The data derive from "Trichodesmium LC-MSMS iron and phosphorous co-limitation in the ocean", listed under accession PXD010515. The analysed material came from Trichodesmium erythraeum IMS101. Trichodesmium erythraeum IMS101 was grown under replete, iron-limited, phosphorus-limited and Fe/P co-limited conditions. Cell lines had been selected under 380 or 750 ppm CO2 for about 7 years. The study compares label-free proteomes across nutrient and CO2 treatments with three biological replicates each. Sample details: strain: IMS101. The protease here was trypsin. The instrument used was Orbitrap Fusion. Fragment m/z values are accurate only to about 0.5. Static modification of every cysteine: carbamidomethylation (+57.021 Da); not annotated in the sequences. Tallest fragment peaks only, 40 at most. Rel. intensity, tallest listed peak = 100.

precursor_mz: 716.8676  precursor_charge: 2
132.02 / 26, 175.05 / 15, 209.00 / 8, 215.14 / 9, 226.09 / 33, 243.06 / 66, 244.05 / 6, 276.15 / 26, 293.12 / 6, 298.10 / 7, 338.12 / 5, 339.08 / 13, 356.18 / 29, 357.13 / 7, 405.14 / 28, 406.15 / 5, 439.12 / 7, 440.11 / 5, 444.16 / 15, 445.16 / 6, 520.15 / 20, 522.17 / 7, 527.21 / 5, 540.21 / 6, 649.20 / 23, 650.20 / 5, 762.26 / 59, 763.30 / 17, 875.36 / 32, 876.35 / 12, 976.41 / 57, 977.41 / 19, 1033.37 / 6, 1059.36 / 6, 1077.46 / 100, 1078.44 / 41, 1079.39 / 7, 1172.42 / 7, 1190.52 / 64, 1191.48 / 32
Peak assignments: 1077.46 y9; 243.06 b2; 1190.52 y10; 762.26 y6; 976.41 y8; 1078.44 y9 isotope; 226.09 b2-NH3; 1191.48 y10 isotope; 875.36 y7; 356.18 b3; 405.14 y3; 276.15 y2; 649.20 y5; 520.15 y4; 977.41 y8 isotope; 763.30 y6 isotope; 175.05 y1; 339.08 b3-NH3; 876.35 y7 isotope; 215.14 a2; 1172.42 y10-H2O; 357.13 b3 isotope; 439.12 b4-H2O; 1059.36 y9-H2O; 540.21 b5-H2O; 650.20 y5 isotope; 338.12 b3-H2O; 406.15 y3 isotope
Assignment: NQLTTLLEDETR, secure, 99%
Modified residues: none
Molecular formula: C59H101N17O24
Theoretical neutral mass: 1431.7205 Da
Explained intensity: 88%
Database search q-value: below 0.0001
Protein: Uncharacterized protein (Tery_3039, Q10ZY4)
Taxon: Trichodesmium erythraeum
Precursor neutral mass: 1431.721 Da